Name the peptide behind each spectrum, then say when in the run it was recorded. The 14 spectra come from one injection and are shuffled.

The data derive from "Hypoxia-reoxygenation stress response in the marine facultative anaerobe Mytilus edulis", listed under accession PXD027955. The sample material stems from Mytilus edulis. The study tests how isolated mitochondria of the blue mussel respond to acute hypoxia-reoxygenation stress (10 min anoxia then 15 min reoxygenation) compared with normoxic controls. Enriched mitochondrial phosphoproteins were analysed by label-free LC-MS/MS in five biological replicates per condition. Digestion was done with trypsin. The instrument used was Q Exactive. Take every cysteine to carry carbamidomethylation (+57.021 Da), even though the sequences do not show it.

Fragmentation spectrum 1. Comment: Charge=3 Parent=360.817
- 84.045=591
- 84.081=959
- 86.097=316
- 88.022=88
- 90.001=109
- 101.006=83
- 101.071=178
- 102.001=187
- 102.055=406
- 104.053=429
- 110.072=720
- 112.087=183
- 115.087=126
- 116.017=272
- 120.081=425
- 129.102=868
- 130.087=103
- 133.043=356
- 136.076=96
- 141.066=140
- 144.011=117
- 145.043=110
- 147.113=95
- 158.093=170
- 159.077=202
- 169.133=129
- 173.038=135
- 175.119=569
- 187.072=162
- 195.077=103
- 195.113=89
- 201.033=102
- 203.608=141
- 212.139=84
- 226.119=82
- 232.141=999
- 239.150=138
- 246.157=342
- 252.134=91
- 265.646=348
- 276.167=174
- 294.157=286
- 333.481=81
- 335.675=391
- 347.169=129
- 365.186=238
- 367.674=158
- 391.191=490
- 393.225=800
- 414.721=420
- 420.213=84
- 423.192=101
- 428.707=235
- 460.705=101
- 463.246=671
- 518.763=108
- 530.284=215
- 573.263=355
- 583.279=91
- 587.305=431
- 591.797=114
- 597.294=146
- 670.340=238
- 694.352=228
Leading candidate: CGEM[Oxidation]GHFAR
Assignment confidence: 99%
Marked peaks: y3 393.23, imm H 110.07, imm E-H2O 84.05, y1 175.12, y5 587.31, imm M 104.05, imm F 120.08, imm E 102.06, y6-CH4SO 2+ 335.68, a1 133.04, y4 2+ 265.65, y2 246.16, y5 2+ 294.16, y6-CH4SO 670.34, y8-CH4SO 2+ 428.71, y4 530.28, imm R-NH3 112.09, y1-NH3 158.09, y6 2+ 367.67, y7-H2O 2+ 423.19, y8 2+ 460.71
RT: 13.7 min

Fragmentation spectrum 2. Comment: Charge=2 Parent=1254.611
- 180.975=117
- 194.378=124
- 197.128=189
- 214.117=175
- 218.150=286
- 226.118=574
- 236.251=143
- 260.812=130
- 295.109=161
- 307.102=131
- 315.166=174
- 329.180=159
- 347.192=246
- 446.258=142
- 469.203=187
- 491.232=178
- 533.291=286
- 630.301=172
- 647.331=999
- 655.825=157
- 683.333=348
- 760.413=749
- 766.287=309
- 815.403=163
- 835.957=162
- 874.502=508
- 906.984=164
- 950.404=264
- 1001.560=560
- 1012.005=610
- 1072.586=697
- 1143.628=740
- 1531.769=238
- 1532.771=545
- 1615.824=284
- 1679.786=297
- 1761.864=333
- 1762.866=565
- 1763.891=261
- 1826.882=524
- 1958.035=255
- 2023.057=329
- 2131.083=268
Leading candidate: GSVAGDPVFM[Oxidation]CDLAAQLLNSVEAK
Assignment confidence: 99%
Marked peaks: y6 647.33, y7 760.41, y11 1143.63, y10 1072.59, b3-H2O 226.12, y16-CH4SO M+1 1762.87, y9 1001.56, b8 683.33, y16-CH4SO 1761.86, internal-PVFM[Oxidation]CD 766.29, y5 533.29, y2 218.15, y3 347.19, y14 1531.77, internal-PV 197.13, b6-H2O 469.20, internal-PVFM[Oxidation] 491.23, b4 315.17, y6-NH3 630.30, internal-FM[Oxidation] 295.11, y3-H2O 329.18, y4 446.26
RT: 146.0 min

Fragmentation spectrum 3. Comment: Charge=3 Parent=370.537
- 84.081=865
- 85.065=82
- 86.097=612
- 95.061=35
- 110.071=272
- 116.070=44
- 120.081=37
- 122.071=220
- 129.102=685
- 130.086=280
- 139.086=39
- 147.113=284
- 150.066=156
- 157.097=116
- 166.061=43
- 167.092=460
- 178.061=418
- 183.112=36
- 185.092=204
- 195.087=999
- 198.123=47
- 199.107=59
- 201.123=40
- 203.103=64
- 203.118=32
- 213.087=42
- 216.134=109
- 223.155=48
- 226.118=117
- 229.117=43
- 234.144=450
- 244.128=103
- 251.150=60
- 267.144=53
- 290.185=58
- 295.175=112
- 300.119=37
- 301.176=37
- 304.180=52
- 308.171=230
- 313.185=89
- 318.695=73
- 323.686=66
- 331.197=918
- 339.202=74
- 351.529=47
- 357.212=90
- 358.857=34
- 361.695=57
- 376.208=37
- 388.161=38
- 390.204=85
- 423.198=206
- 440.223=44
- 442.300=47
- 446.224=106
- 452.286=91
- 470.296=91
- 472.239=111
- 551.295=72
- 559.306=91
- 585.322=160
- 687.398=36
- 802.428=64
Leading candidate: GHLDKLDPSK
Assignment confidence: 99%
Marked peaks: b2 195.09, y3 331.20, imm K-NH3 84.08, y1-H2O 129.10, imm L/I 86.10, a2 167.09, y2 234.14, y1 147.11, y1-NH3 130.09, imm H 110.07, b3 308.17, b4 423.20, internal-PS 185.09, y3-H2O 2+ 157.10, internal-DKLD 472.24, y2-H2O 216.13, y4 446.22, internal-DK 244.13, y5 559.31, internal-LDKL 470.30, internal-LDK 357.21, y3-H2O 313.19, b7 2+ 390.20, b5 551.30, b6-H2O 2+ 323.69, y7 802.43, internal-HL 251.15, b5-H2O 2+ 267.14, internal-HL-CO 223.16, y9 3+ 351.53, internal-LD 229.12, internal-DP 213.09, internal-LD-CO 201.12, internal-DPS 300.12, y6 687.40
RT: 21.5 min

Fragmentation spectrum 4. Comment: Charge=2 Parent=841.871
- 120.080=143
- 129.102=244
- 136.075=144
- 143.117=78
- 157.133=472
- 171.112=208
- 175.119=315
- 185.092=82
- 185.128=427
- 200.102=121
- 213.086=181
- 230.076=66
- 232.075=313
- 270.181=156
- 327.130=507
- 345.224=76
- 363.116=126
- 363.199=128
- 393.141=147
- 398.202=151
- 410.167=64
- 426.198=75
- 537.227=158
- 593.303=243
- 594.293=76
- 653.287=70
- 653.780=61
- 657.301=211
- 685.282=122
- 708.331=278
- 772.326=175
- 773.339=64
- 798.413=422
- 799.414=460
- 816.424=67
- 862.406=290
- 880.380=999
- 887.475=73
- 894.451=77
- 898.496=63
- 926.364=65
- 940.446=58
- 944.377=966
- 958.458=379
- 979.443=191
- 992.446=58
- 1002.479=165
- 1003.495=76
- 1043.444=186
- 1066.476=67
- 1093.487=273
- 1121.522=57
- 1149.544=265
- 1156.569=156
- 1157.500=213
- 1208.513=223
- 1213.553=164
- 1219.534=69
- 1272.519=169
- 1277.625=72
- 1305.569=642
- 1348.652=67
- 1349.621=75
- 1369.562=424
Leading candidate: ALEPDNVGDDFM[Oxidation]TSR
Assignment confidence: 99%
Marked peaks: y8-CH4SO 880.38, y8 944.38, y12-CH4SO 1305.57, internal-PDN 327.13, a2 157.13, b2 185.13, y12 1369.56, y1 175.12, y6-CH4SO 708.33, y10-CH4SO 1093.49, y5-CH4SO 593.30, y11-CH4SO 1208.51, y10 1157.50, y5 657.30, y9-CH4SO 979.44, y9 1043.44, y6 772.33, y11 1272.52, imm F 120.08, y3 363.20, y12 2+ 685.28, internal-PDNV 426.20, y12-CH4SO 2+ 653.29, y8-H2O 926.36
RT: 77.9 min

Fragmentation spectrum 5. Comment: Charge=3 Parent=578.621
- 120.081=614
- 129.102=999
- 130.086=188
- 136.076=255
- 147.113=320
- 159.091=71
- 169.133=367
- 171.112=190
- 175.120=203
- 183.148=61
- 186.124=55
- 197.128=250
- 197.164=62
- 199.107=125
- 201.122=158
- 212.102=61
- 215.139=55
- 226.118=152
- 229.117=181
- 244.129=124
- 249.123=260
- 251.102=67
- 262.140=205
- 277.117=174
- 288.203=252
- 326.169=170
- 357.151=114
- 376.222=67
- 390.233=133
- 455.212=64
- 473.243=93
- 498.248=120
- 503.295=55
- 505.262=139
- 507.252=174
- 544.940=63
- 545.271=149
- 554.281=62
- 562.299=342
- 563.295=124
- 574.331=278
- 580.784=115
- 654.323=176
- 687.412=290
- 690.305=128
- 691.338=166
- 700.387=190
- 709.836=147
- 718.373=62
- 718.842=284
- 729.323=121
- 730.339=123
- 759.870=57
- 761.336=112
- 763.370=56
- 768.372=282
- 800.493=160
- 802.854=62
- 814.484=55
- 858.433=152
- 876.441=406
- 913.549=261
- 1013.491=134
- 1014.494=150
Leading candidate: TPVEFFHGTNVDKDK
Assignment confidence: 99%
Marked peaks: y1-H2O 129.10, imm F 120.08, y8 876.44, y1 147.11, y12 2+ 718.84, y13 2+ 768.37, y2 262.14, a2 171.11, y1-NH3 130.09, y11 2+ 654.32, y9 2+ 507.25, internal-PVE 326.17, y8-H2O 858.43, y9 M+1 1014.49, y12-H2O 2+ 709.84, y4 505.26, y9 1013.49, y3 390.23, b2 199.11, y2-H2O 244.13, y9-H2O 2+ 498.25, y10 2+ 580.78, y14 3+ 544.94, y6 718.37, y13-NH3 2+ 759.87
RT: 60.2 min

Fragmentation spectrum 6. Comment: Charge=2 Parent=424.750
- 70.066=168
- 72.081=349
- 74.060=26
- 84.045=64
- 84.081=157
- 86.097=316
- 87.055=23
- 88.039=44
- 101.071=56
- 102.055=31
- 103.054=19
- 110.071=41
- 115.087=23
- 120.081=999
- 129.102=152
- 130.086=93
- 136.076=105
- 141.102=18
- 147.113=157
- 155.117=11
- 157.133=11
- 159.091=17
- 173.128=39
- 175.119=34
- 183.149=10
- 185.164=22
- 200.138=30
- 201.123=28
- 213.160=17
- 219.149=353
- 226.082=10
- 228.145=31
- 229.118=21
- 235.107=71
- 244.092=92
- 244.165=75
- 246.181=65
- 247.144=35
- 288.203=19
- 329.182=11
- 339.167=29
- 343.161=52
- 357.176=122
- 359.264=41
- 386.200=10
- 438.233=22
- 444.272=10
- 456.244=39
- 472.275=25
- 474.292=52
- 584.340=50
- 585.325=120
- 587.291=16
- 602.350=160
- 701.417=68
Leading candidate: FVQDLVK
Assignment confidence: 90%
Marked peaks: imm F 120.08, a2 219.15, imm V 72.08, imm L/I 86.10, y5 602.35, imm K-NH3 84.08, y1 147.11, y1-H2O 129.10, internal-QDL 357.18, y5-NH3 585.33, y1-NH3 130.09, internal-QD 244.09, y6 701.42, y2 246.18, imm Q-NH3 84.05, imm Q 101.07, internal-VQD 343.16, y4 474.29, y5-H2O 584.34, imm D 88.04, y3 359.26, internal-VQDL 456.24, b2 247.14, internal-DL-CO 201.12, internal-LV-CO 185.16, internal-DL 229.12, internal-LV 213.16
RT: 60.5 min

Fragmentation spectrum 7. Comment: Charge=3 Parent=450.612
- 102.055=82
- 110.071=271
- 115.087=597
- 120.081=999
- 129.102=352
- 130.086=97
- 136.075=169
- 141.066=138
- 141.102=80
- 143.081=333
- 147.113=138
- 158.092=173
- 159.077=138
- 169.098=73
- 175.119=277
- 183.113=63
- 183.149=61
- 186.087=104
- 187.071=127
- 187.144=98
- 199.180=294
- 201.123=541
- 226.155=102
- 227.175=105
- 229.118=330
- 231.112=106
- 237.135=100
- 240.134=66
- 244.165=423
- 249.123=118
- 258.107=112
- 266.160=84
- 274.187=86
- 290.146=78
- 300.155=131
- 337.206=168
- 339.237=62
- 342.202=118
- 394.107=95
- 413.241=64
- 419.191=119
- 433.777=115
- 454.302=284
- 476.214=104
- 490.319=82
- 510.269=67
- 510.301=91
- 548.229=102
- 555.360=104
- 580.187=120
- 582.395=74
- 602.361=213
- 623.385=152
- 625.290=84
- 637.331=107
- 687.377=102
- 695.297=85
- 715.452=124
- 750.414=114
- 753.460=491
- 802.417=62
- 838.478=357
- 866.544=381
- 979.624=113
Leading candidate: AADIILGNKPLPK
Assignment confidence: 99%
Marked peaks: a2 115.09, y7 753.46, y2 244.17, y8 866.54, y1-H2O 129.10, b2 143.08, y4 454.30, b12 2+ 602.36, y1 147.11, internal-ADI 300.16, internal-DII 342.20, y8 2+ 433.78, b8-H2O 750.41, y9 979.62, b3 258.11, y2-H2O 226.16, y1-NH3 130.09, y9 2+ 490.32, y5 582.40, internal-ADII 413.24, y3-H2O 339.24
RT: 60.1 min

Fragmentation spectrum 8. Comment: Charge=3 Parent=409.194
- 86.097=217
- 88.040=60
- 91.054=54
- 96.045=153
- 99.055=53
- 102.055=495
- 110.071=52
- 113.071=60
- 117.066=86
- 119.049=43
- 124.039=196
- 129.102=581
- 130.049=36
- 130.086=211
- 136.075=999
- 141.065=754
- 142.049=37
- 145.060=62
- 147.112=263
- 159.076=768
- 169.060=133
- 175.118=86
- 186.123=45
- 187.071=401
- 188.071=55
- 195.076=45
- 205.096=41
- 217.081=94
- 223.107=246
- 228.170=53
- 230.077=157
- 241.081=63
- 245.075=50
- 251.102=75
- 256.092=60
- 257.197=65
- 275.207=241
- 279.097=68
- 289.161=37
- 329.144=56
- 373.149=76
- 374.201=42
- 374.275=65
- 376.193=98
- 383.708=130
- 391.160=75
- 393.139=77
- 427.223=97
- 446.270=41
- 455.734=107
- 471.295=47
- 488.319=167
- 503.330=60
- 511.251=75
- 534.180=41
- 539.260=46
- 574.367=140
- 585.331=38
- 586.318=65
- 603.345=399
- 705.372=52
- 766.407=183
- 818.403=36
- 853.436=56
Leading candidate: GEEGSYDNVKK
Assignment confidence: 99%
Marked peaks: imm Y 136.08, a2 159.08, y1-H2O 129.10, imm E 102.06, b2 187.07, y5 603.35, y1 147.11, internal-SY-CO 223.11, y2 275.21, y1-NH3 130.09, y6 766.41, y4 488.32, internal-DN 230.08, b2-H2O 169.06, y6 2+ 383.71, y8 2+ 455.73, y7 2+ 427.22, internal-GS-CO 117.07, internal-YDN 393.14, y9-H2O 2+ 511.25, internal-SY 251.10, internal-YD 279.10, y5-NH3 586.32, y2-H2O 257.20, y3 374.28, internal-GS 145.06, imm D 88.04, internal-DNV 329.14, y7 853.44, internal-VK 228.17, y4-NH3 471.30, y5-H2O 585.33
RT: 16.0 min

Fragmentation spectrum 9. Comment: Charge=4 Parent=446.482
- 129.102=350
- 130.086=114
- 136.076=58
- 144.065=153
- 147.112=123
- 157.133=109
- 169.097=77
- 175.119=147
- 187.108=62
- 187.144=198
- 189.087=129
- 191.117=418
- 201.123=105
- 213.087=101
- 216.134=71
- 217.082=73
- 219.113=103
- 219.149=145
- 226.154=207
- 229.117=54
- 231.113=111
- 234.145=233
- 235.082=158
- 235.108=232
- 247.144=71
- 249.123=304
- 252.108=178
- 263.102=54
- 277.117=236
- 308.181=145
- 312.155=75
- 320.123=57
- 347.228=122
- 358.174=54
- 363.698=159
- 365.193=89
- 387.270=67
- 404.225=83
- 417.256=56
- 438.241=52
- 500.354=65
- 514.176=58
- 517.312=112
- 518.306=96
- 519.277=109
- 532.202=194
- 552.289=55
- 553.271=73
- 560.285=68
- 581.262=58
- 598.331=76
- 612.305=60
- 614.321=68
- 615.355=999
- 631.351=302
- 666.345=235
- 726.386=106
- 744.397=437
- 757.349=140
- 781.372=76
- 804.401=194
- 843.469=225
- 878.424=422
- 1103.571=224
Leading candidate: VDTINHPKPDFGDISK
Assignment confidence: 99%
Marked peaks: y8 878.42, y1-H2O 129.10, y6 666.35, y2 234.15, y10 1103.57, y1 147.11, y3 347.23, y1-NH3 130.09, y5 519.28, y7 781.37, y2-H2O 216.13, a2 187.11, y11-NH3 2+ 612.31, y10 2+ 552.29
Likely co-fragmented peptide: AFEFVEPTNKR, charge 3, m/z 446.57; its peaks: y1 175.12, b2 219.11, y3 417.26, y4 518.31, y5 615.36, y6 744.40, y7 843.47
RT: 60.4 min

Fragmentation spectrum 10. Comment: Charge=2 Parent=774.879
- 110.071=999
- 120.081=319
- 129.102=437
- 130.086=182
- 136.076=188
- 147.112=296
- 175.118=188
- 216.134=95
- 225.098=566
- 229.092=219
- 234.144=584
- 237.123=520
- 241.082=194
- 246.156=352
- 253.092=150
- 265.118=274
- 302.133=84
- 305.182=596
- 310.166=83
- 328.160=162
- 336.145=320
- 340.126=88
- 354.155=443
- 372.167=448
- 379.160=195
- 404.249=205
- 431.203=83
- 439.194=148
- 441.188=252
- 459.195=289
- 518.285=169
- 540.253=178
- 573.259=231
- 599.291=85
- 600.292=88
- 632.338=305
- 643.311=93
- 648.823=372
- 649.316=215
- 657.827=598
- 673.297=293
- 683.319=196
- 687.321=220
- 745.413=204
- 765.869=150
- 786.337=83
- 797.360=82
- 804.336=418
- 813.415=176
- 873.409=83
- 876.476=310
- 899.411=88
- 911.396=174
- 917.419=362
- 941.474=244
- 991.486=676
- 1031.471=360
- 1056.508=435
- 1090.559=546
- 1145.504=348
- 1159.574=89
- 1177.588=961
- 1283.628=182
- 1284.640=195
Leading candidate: FSHSVDMINNVASK
Assignment confidence: 99%
Marked peaks: imm H 110.07, y11 1177.59, y9 991.49, y12 2+ 657.83, y3 305.18, y2 234.14, internal-SH 225.10, y10 1090.56, b3 372.17, b3-H2O 354.16, y1-H2O 129.10, b7 804.34, y12-H2O 2+ 648.82, b8 917.42, b9 1031.47, b10 1145.50, imm F 120.08, y6 632.34, y1 147.11, b6 673.30, b4 459.20, b4-H2O 441.19, b10 2+ 573.26, internal-NN 229.09, y4 404.25, y7 745.41, y1-NH3 130.09, b5-H2O 540.25, y5 518.29, internal-NNV 328.16, parent-H2O 2+ 765.87, internal-HSVD 439.19, y2-H2O 216.13, y11-H2O 1159.57, b8-H2O 899.41, internal-SVD 302.13, a4 431.20
RT: 60.1 min

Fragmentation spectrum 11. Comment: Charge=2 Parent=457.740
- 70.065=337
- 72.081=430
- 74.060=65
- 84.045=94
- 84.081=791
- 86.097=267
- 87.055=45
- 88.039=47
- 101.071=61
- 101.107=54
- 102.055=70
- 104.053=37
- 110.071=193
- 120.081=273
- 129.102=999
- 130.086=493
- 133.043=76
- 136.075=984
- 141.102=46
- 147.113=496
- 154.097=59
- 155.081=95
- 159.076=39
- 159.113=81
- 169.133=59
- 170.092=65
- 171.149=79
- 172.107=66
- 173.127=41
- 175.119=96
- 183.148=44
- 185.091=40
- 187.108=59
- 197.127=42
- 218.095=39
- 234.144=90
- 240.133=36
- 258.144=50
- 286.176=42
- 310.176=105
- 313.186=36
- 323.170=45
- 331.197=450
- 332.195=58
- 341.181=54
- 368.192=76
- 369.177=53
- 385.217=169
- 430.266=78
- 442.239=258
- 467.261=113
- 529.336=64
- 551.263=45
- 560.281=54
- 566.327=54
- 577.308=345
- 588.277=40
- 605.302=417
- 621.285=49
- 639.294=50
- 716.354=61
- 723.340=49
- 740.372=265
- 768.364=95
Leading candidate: RLDGYYK
Assignment confidence: 85%
Next best: another sequence or form (15%)
Marked peaks: y1-H2O 129.10, imm Y 136.08, imm K-NH3 84.08, y1 147.11, y1-NH3 130.09, b5 605.30, a5 577.31, imm L/I 86.10, a6 740.37, b4 442.24, b3 385.22, y2 310.18, b6 768.36, b3-NH3 368.19, imm K 101.11, imm D 88.04, b5-NH3 588.28
RT: 27.4 min

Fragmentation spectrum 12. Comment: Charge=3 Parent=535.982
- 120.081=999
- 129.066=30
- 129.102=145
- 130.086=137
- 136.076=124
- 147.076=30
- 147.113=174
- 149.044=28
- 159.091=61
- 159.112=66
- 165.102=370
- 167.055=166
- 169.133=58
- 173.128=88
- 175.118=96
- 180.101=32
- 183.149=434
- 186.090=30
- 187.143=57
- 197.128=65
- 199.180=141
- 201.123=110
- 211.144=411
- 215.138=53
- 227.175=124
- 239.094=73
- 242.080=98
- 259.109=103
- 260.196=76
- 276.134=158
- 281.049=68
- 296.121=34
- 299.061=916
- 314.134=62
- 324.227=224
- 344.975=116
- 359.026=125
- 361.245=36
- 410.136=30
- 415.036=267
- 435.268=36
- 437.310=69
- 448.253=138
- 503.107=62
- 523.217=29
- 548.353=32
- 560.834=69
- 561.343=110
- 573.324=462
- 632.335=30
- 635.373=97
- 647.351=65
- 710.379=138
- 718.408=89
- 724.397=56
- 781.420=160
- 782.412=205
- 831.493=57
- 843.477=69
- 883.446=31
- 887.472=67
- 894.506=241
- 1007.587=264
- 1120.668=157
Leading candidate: FQPIIILAHPDTIK
Assignment confidence: 99%
Marked peaks: imm F 120.08, y5 573.32, y9 1007.59, y8 894.51, internal-PII 324.23, y1 147.11, y7 781.42, b2 276.13, y10 1120.67, y1-H2O 129.10, y6 710.38, y1-NH3 130.09, b2-NH3 259.11, y2 260.20, y10 2+ 560.83, internal-PIII 437.31, internal-PDT 314.13, y3 361.25, internal-ILAH 435.27
RT: 95.5 min

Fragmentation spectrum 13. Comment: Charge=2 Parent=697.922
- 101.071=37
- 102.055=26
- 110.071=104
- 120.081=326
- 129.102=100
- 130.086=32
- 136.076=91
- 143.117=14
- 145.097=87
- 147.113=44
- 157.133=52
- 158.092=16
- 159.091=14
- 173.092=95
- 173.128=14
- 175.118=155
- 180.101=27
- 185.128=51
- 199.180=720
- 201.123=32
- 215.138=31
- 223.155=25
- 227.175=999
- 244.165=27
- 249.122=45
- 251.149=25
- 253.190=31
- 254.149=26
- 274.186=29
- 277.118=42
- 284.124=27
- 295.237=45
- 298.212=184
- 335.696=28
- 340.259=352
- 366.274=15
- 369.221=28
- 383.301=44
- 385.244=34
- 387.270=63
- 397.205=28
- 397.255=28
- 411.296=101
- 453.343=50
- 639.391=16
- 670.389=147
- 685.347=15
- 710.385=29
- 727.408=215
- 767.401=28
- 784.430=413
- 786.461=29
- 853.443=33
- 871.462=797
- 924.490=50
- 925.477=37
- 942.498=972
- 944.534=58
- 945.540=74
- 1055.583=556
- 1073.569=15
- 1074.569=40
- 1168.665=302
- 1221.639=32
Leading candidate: LIILASGGPGELVR
Assignment confidence: 99%
Marked peaks: b2 227.18, y10 942.50, y9 871.46, a2 199.18, y11 1055.58, y8 784.43, b3 340.26, y12 1168.67, y7 727.41, internal-ILA 298.21, y1 175.12, y6 670.39, internal-IILA 411.30, y3 387.27, internal-LA-CO 157.13, internal-LA 185.13, b4 453.34, y10-H2O 924.49, y10-NH3 925.48, internal-ILAS 385.24, y9-H2O 853.44, y2 274.19, y7-NH3 710.39, internal-PGEL 397.21, y8-NH3 767.40, internal-PGE 284.12, imm E 102.06, y1-NH3 158.09
RT: 96.6 min

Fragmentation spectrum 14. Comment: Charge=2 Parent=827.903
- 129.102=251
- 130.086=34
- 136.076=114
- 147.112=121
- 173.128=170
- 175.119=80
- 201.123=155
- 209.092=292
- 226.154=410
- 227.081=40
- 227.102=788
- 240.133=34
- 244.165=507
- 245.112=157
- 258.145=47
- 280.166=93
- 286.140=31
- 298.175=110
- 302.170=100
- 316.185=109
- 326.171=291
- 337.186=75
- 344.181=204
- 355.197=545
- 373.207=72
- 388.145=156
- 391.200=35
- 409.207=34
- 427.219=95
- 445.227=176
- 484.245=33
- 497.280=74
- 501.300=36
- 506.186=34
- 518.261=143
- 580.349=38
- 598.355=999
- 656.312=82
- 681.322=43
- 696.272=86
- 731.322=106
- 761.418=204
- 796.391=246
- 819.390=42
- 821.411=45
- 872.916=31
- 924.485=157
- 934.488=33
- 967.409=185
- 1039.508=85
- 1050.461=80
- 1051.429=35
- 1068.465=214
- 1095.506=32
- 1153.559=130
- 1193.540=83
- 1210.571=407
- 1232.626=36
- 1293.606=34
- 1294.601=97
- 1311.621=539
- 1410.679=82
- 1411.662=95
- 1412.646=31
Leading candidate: [Acetyl]-TTVTGNDYYPKEPK
Assignment confidence: 99%
Marked peaks: y5 598.36, b2-H2O 227.10, y3-H2O 355.20, y11 1311.62, y2 244.17, y2-H2O 226.15, y10 1210.57, b3-H2O 326.17, y1-H2O 129.10, y6 761.42, b3 344.18, b4 445.23, internal-TV-CO 173.13, b2 245.11, y7 924.49, internal-TGND 388.15, internal-TV 201.12, internal-YPKE 518.26, y9 1153.56, y1 147.11, imm Y 136.08, a3 316.19, b7 731.32, internal-TVT 302.17, y11-NH3 1294.60, b4-H2O 427.22, y8 1039.51, y10-NH3 1193.54, y12 1410.68, y11 2+ 656.31, y3 373.21, internal-KE 258.15, parent-NH3 2+ 819.39, y5-H2O 580.35, y4 501.30, y1-NH3 130.09, internal-KE-H2O 240.13, y11-H2O 1293.61, b5-H2O 484.25
RT: 65.0 min